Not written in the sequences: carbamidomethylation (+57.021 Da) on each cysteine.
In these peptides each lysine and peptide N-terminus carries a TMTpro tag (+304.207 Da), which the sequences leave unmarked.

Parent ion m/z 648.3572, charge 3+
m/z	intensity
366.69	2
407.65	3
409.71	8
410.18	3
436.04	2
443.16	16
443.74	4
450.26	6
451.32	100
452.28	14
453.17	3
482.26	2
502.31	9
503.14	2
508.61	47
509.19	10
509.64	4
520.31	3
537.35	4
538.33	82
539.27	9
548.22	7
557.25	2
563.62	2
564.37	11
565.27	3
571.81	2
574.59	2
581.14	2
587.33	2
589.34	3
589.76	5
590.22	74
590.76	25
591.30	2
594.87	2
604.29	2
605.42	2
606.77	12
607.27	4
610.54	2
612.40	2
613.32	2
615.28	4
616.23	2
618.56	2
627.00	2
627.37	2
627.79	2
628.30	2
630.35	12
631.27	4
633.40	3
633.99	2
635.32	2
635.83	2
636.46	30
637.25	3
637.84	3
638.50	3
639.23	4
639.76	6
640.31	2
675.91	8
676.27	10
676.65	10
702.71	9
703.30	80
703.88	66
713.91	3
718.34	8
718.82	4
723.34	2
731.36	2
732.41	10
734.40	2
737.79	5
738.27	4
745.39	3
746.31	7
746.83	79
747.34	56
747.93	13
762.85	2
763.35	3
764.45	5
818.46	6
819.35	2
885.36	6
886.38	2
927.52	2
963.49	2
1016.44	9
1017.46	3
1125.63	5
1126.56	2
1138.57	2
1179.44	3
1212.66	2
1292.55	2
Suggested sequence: YM[Oxidation]GAAAMYLISK 99%
Modified residues: oxidation on M2; Formula: C76[13C]14H145N15[15N]4O23S2; Calculated mass: 1942.0553 Da; Precursor error: -2.9 ppm; Intensity explained: 55%; Cleavages seen: 7 of 11; From protein: Prostaglandin E synthase 2 (PTGES2, Q9H7Z7); Measured neutral mass: 1942.050 Da
Fragment ions: {"b6++": 443.16, "y1": 451.32, "y1 13C": 452.28, "b7++": 508.61, "y2-H2O": 520.31, "y2": 538.33, "y2 13C": 539.27, "b8++": 590.22, "b2": 615.28, "b2 13C": 616.23, "y3-H2O": 633.40, "y9++": 636.46, "b10++": 703.30, "b11++": 746.83, "y4": 764.45, "b6": 885.36, "b6 13C": 886.38, "b7": 1016.44, "b7 13C": 1017.46, "b8": 1179.44}

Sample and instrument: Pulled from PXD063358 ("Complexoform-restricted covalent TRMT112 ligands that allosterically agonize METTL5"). Sample source (organism): Homo sapiens. Sample details: strain: Ramos; material: cells; extract: streptavidin enrichment of probe-labelled proteins (protein-directed ABPP); method: TMT multiplex, MS3, Orbitrap; multiplexed conditions: DMSO or competitors FWG-1A, FWG-1B, FWG-2A, FWG-2B (50 µM, 3 h) followed by alkyne probes FWG-3A, FWG-3B, FWG-4A, FWG-4B (10 µM, 1 h); fraction: 10. For digestion, trypsin was used. Frag. method: CID. Low-resolution MS/MS; allow 0.5 m/z on fragment masses.